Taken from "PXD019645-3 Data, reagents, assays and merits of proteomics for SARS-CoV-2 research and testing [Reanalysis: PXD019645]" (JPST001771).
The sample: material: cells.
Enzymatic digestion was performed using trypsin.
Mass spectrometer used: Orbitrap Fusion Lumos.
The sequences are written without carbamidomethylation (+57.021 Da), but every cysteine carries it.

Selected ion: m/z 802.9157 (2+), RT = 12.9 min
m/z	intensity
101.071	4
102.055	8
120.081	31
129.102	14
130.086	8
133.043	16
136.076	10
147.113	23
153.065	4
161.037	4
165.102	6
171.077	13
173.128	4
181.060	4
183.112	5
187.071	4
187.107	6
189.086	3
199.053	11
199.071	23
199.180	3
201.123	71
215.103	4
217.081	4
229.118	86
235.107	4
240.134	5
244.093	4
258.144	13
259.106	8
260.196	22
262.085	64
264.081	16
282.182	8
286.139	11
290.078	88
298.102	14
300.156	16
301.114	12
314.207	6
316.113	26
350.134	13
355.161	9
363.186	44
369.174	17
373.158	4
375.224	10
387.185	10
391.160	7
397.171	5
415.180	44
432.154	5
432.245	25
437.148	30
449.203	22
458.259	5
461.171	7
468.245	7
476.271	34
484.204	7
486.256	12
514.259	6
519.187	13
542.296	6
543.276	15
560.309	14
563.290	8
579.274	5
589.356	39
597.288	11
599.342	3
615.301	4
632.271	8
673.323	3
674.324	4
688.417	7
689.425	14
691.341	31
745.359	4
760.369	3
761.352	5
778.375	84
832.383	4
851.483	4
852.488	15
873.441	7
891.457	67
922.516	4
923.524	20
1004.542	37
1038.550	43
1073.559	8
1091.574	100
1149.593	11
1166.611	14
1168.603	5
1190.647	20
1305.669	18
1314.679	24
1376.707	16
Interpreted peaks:
- y1, 147.113
- y2, 260.196
- y3, 375.224
- y4, 432.245
- y6, 691.341
- y7, 778.375
- y8, 891.457
- y9, 1004.542
- y10, 1091.574
- y11, 1190.647
- y12, 1305.669
- y13, 1376.707
- b2, 229.118
- b3, 300.156
- b4, 415.180
- y1-H2O, 129.102
- y1-NH3, 130.086
- y5-H2O, 542.296
- y5-NH3, 543.276
- y7-H2O, 760.369
- y7-NH3, 761.352
- y8-H2O, 873.441
- y10-H2O, 1073.559
- b4-H2O, 397.171
- a2, 201.123
- a4, 387.185
- int. AD, 187.071
- int. VS, 187.107
- int. DV, 215.103
- int. ADV, 286.139
- int. EAD-H2O, 298.102
- int. QGD, 301.114
- int. SLL, 314.207
- int. EAD, 316.113
- int. MQGD, 432.154
- imm. Q, 101.071
- imm. E, 102.055
Sequence: VEADVSLLSMQGDLK
Certainty: 0.99
Could also be: -
Mods: none | Molecular formula: C68H117N17O25S | Mass error: +2.6 ppm | Share of listed intensity explained: 50% | Measured neutral mass: 1603.817 Da | Order taken from the database: V1-E2, M10-Q11